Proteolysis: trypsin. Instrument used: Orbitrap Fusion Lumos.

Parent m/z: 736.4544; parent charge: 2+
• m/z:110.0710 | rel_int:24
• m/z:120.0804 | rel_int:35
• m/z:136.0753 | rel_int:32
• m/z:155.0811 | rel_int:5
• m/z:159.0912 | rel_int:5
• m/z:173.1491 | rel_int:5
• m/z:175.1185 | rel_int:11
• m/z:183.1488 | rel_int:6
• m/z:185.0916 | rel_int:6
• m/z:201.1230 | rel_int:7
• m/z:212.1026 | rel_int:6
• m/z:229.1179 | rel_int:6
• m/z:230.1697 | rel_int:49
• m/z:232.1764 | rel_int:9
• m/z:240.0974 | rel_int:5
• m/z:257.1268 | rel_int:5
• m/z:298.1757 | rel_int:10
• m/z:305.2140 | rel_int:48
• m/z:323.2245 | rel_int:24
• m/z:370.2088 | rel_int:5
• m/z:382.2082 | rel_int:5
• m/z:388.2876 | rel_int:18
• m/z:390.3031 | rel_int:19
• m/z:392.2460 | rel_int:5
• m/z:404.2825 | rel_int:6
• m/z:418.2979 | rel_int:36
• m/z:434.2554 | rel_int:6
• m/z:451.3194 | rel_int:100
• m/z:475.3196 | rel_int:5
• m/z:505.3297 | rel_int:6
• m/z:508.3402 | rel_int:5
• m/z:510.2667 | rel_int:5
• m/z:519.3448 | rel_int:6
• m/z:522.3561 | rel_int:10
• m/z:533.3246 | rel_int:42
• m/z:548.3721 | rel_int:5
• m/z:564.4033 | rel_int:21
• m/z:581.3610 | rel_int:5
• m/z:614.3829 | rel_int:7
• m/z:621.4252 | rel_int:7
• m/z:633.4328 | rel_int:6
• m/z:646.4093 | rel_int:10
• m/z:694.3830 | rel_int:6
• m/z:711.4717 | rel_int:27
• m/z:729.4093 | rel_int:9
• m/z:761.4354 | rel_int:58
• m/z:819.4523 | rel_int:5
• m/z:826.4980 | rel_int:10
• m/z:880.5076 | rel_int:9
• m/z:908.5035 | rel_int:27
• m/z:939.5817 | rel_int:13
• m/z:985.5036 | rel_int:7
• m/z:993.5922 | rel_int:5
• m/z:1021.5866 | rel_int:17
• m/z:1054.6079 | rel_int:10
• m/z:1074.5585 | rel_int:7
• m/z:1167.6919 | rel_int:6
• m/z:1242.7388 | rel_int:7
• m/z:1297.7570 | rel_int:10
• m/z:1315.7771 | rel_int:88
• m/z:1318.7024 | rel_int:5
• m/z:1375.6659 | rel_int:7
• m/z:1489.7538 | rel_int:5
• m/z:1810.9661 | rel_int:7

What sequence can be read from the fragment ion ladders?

The 2+ precursor at m/z 736.4544 corresponds to a neutral mass of 1470.894 Da.

Series: y; read from: C-terminus; start: water plus a proton (19.018):
y1 451.3194: +432.3016 = K(+304.21)
y2 564.4033: +113.0839 = L/I
y3 711.4717: +147.0684 = F
y4 826.4980: +115.0263 = D
y5 939.5817: +113.0837 = L/I
y6 1054.6079: +115.0262 = D
Delta (MH+ - last y): 417.29 = L/I with the terminal +304.21

b-ion series, N-terminus onward, starting at 1.007 (a proton):
b1 418.2979: +417.2906 = L/I with the terminal +304.21
b2 533.3246: +115.0267 = D
b3 646.4093: +113.0847 = L/I
b4 761.4354: +115.0261 = D
b5 908.5035: +147.0681 = F
b6 1021.5866: +113.0831 = L/I
(MH+ - H2O) less the final b ion: 432.30 = K(+304.21)

The matching sequence is (+304.21)-LDLDFLK(+304.21), which has a calculated mass of 1470.894 Da. These steps cannot tell L from I.

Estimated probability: 99%
Peak identities: 451.3194 (y1), 564.4033 (y2), 711.4717 (y3), 826.4980 (y4), 939.5817 (y5), 1054.6079 (y6), 418.2979 (b1), 533.3246 (b2), 646.4093 (b3), 761.4354 (b4), 908.5035 (b5), 1021.5866 (b6), 390.3031 (a1), 505.3297 (a2), 880.5076 (a5), 993.5922 (a6), 201.1230 (internal DL-CO), 229.1179 (internal DL), 120.0804 (Imm-F), 305.2140 (tag ion)